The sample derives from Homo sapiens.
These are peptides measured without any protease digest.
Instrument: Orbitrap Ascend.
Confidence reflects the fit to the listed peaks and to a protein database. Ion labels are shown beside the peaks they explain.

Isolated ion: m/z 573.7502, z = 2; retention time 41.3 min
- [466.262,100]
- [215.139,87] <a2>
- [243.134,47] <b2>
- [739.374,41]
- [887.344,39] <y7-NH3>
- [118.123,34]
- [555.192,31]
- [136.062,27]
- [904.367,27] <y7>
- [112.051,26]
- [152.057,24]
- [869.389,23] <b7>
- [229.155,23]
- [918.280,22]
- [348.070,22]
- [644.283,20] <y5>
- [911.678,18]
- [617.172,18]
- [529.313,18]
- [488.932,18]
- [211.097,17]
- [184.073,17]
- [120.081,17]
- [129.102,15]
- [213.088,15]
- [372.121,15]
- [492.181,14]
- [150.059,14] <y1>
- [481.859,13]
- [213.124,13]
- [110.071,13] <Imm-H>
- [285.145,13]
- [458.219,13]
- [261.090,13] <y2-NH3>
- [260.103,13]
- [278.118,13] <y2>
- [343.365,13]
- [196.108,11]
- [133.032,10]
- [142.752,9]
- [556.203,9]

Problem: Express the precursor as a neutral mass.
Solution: The expression (m/z − 1.00728) × 2 evaluates to 1145.486 Da.

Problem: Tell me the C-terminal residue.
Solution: Methionine, symbol M.

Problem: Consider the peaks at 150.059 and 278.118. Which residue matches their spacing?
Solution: That is a gap of 128.059, so it matches glutamine (Q) (residue mass 128.059).

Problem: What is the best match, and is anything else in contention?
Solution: LEMEHTQQM
Assignment confidence: 99%

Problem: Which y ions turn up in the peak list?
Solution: y1, y2, y5 and y7.

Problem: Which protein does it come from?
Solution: Dysbindin (DTNBP1, Q96EV8), residues 182 to 190.